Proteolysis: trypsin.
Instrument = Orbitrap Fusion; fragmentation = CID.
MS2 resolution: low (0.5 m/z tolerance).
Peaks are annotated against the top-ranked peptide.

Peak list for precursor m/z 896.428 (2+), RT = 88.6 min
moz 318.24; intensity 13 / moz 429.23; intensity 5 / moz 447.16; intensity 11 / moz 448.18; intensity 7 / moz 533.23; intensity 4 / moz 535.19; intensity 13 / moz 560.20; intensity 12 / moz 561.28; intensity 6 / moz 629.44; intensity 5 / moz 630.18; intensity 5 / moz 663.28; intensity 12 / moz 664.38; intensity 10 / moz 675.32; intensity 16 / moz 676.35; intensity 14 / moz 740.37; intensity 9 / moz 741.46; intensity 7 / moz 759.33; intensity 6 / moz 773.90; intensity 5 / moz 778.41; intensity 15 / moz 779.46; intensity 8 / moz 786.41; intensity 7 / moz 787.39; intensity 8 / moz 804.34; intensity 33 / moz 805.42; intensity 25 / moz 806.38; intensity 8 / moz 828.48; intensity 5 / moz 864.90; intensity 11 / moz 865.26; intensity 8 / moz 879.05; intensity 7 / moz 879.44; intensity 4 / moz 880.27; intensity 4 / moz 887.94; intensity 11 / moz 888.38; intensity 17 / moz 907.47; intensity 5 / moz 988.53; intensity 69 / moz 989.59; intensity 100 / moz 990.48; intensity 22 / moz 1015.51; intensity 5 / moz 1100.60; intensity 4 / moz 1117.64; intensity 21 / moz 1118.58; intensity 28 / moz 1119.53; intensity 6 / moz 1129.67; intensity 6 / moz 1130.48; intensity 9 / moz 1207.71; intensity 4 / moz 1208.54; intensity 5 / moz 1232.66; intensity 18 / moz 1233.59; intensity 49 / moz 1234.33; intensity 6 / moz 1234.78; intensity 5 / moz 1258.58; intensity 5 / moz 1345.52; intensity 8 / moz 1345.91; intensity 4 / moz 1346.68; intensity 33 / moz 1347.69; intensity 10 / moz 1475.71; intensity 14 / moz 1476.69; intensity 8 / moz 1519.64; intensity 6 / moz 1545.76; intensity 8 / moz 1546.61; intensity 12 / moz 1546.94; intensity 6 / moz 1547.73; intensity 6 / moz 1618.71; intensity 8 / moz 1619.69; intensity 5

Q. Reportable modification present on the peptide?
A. Reportable modification: yes; oxidation on M1.

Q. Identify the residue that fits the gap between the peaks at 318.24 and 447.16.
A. gap=128.92; residue=glutamate (E); residue mass=129.04

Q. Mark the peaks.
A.
535.19	y4
663.28	y5 +Q
778.41	y6 +D
988.53	y8 +PL
1117.64	y9 +E
1232.66	y10 +D
1345.52	y11 +L
1545.76	y13 +AE
318.24	b3 +M(+15.99)VA
447.16	b4 +E
560.20	b5 +L
675.32	b6 +D
804.34	b7 +E
1129.67	b10 +PLD
1100.60	y9-NH3
429.23	b4-H2O
786.41	b7-H2O
888.38	parent-NH3^2
779.46	y6 iso1

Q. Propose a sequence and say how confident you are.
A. M(+15.99)VAELDEPLDQNFVR (confidence 99%)

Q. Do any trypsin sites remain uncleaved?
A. Zero missed sites.

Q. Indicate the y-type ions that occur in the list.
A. y4, y5, y6, y8, y9, y10, y11 and y13.

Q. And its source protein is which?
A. magnesium chelatase (AB1Y20_016567, A0AB34ICV3), residues 1130 to 1144.

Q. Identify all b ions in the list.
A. b3, b4, b5, b6, b7 and b10.